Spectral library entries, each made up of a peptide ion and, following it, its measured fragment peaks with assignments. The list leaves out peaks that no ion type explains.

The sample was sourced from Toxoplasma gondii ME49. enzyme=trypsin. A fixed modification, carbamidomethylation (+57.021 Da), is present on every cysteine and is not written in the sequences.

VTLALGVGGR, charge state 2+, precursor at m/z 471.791
157.134 | 68 = int. LA-CO
158.092 | 59 = y1-NH3
173.128 | 282 = a2
175.119 | 146 = y1
183.113 | 118 = b2-H2O
185.128 | 94 = int. LA
187.144 | 62 = int. TL-CO
197.128 | 55 = int. TL-H2O
201.123 | 364 = b2
215.140 | 61 = int. TL
268.166 | 91 = int. TLA-H2O
286.176 | 183 = int. TLA
289.162 | 137 = y3
296.197 | 316 = b3-H2O
314.207 | 104 = b3
357.250 | 72 = a4
367.234 | 61 = b4-H2O
385.245 | 175 = b4
388.230 | 74 = y4
399.260 | 68 = int. TLAL
445.252 | 999 = y5
558.336 | 696 = y6
629.374 | 815 = y7
742.457 | 867 = y8
843.505 | 254 = y9
Confidence: high

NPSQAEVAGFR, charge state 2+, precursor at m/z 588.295
175.119 | 72 = y1
184.108 | 165 = a2
185.092 | 69 = int. PS
195.076 | 160 = b2-NH3
212.103 | 357 = b2
216.098 | 115 = int. SQ
281.124 | 108 = b3-H2O
282.108 | 130 = b3-NH3
295.140 | 75 = int. PSQ-H2O
299.135 | 126 = b3
313.151 | 52 = int. PSQ
379.209 | 243 = y3
409.183 | 73 = b4-H2O
410.167 | 92 = b4-NH3
427.194 | 78 = b4
430.225 | 54 = y8-H2O 2+
450.246 | 449 = y4
481.204 | 72 = b5-NH3
522.266 | 54 = y10-H2O 2+
522.759 | 91 = y10-NH3 2+
531.273 | 613 = y10 2+
549.315 | 405 = y5
579.289 | 171 = p-H2O 2+
579.780 | 56 = p-NH3 2+
678.357 | 566 = y6
731.383 | 52 = y7-H2O
749.395 | 999 = y7
859.443 | 104 = y8-H2O
860.425 | 112 = y8-NH3
877.453 | 829 = y8
946.474 | 74 = y9-H2O
964.485 | 609 = y9
Confidence: high

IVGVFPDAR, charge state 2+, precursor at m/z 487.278
175.119 | 212 = y1
185.165 | 373 = a2
213.160 | 180 = b2
246.156 | 168 = y2
270.181 | 123 = b3
361.182 | 127 = y3
458.235 | 104 = y4
605.304 | 245 = y5
761.393 | 999 = y7
860.460 | 135 = y8
Confidence: high

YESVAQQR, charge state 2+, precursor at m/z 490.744
159.113 | 34 = int. SV-CO
175.119 | 45 = y1
187.108 | 19 = int. SV
265.119 | 452 = a2
286.152 | 20 = y2-NH3
293.114 | 271 = b2
303.178 | 50 = y2
335.685 | 16 = y6-H2O 2+
362.135 | 77 = b3-H2O
380.146 | 90 = b3
414.210 | 19 = y3-NH3
431.237 | 94 = y3
461.204 | 22 = b4-H2O
481.739 | 47 = p-H2O 2+
485.247 | 25 = y4-NH3
502.274 | 348 = y4
601.343 | 161 = y5
670.365 | 26 = y6-H2O
671.349 | 25 = y6-NH3
688.376 | 999 = y6
799.406 | 58 = y7-H2O
817.418 | 207 = y7
Confidence: high

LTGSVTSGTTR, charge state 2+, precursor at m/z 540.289
159.077 | 37 = int. TG
175.119 | 44 = y1
187.144 | 258 = a2
215.139 | 236 = b2
246.108 | 59 = int. TGS
254.150 | 53 = b3-H2O
341.182 | 95 = b4-H2O
345.177 | 71 = int. TGSV
359.193 | 46 = b4
434.236 | 131 = y4
440.250 | 60 = b5-H2O
474.740 | 108 = y10-H2O 2+
521.267 | 186 = y5
622.313 | 999 = y6
721.385 | 159 = y7
808.412 | 248 = y8
847.427 | 42 = y9-H2O
865.438 | 930 = y9
948.474 | 47 = y10-H2O
966.483 | 300 = y10
Confidence: high

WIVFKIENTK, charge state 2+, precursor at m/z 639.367
147.110 | 73 = y1
159.092 | 135 = W immonium
248.159 | 56 = y2
272.176 | 956 = a2
300.171 | 523 = b2
345.177 | 43 = y3-NH3
362.200 | 71 = y3
366.717 | 38 = y6 2+
399.238 | 143 = b3
440.247 | 58 = y7 2+
489.785 | 270 = y8 2+
491.247 | 112 = y4
546.325 | 220 = y9 2+
604.320 | 243 = y5
630.848 | 351 = p-NH3 2+
732.423 | 246 = y6
879.494 | 622 = y7
960.550 | 57 = y8-H2O
961.535 | 43 = y8-NH3
978.563 | 999 = y8
1091.649 | 108 = y9
Confidence: high